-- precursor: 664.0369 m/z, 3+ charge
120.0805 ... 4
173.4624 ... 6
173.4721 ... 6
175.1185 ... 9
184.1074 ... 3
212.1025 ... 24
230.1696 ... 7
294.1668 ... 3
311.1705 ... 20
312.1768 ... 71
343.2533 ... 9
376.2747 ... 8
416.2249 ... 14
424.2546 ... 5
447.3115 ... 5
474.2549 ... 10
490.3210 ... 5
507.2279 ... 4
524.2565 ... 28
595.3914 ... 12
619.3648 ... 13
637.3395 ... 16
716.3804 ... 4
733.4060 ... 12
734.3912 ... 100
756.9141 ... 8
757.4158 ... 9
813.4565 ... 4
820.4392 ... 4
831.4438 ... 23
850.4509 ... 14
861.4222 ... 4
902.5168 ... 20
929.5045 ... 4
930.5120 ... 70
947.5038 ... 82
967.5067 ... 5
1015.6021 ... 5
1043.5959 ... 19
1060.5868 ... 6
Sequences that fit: {"[TMT6plex]-IFEDPVIPNVLPDHR": "99%"}
Modifications: a TMT 6/10/11-plex tag on the N-terminus | Chemical formula: C89[13C]4H145N22[15N]O25 | Error: +0.1 ppm | Bond coverage: 12 of 14 | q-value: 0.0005 | Organism: Chaetomium thermophilum | Order not fixed by the main ion series: N9-V10, P12-D13
Fragment assignments:
mz,ion
120.0805,Imm-F
175.1185,y1
184.1074,PN-CO internal
212.1025,PN internal
230.1696,intact tag
294.1668,y2-H2O
311.1705,PNV internal
312.1768,y2
343.2533,b1
424.2546,VIPN internal
474.2549,y8²⁺
490.3210,b2
507.2279,y4-NH3
524.2565,y4
619.3648,b3
637.3395,y5
716.3804,b4-H2O
734.3912,b4
831.4438,b5
850.4509,y7
902.5168,a6
930.5120,b6
947.5038,y8
1015.6021,a7
1043.5959,b7
1060.5868,y9

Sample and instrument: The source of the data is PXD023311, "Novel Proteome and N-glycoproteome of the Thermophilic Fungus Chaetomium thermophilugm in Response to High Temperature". Source organism: Thermochaetoides thermophila. Sample conditions: strain: CGMCC 3.17990; material: mycelium; medium: CCM medium; time: 3 days growth; temperature: 30, 50 and 55 °C mixed in one TMT set; fraction: 2. The enzyme used for digestion was trypsin. The instrument in this experiment was Q Exactive Plus; ions were fragmented by HCD.